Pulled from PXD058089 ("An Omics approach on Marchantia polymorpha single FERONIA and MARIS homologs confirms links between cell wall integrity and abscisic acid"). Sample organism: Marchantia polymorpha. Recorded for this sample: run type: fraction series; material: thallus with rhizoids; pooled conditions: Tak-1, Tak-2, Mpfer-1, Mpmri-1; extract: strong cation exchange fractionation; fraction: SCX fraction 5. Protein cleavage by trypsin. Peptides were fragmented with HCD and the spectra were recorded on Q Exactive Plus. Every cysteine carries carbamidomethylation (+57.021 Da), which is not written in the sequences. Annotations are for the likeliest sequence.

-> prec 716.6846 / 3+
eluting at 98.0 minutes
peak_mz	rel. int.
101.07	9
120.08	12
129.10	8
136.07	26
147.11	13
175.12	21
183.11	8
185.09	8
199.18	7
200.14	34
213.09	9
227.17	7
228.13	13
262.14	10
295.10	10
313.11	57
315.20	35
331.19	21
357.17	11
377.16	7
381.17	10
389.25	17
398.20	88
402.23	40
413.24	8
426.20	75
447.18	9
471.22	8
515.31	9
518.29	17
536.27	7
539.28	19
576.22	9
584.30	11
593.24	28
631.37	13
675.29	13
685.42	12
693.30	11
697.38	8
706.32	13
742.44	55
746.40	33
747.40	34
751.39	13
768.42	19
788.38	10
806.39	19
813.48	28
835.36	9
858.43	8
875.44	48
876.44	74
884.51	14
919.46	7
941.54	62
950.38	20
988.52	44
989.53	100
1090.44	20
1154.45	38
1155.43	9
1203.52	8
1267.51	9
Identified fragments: y1 +K = 147.11; y2 +D = 262.14; y3 +D = 377.16; y5 +SE = 593.24; y6 +L = 706.32; y7 +E = 835.36; y8 +D = 950.38; y10 +GM[Oxidation] = 1154.45; y11 +L = 1267.51; b2 +NL = 228.13; b4 +QD = 471.22; b5 +I = 584.30; b6 +I = 697.38; b7 +A = 768.42; y1-H2O = 129.10; y10-CH4SO = 1090.44; y11-CH4SO = 1203.52; b7-NH3 = 751.39; a2 = 200.14; immonium Q = 101.07
Best match: NLQDIIAILGM[Oxidation]DELSEDDK (prob. 99%)
Modified residues: oxidation on M11
Elemental formula: C90H150N22O36S
Theoretical neutral mass: 2147.0304 Da
Precursor error: +0.7 ppm
Explained intensity: 21%
Bond coverage: 14 of 18
Protein match: ATP synthase subunit beta (AXG93_1502s1050, A0A176WFE7)
Taxon: Marchantia polymorpha
Measured neutral mass: 2147.032 Da
Stretches of unproven order: N1-L2, Q3-D4, G10-M11, S15-E16
Likely also present: ETAYEVLLTSVGAAGGLISPAK/3 at m/z 716.39, with y3 = 315.20; y4 = 402.23; y5 = 515.31; y7 = 685.42; b6 = 693.30; y8 = 742.44; b7 = 806.39; y9 = 813.48; y10 = 884.51; b8 = 919.46; y11 = 941.54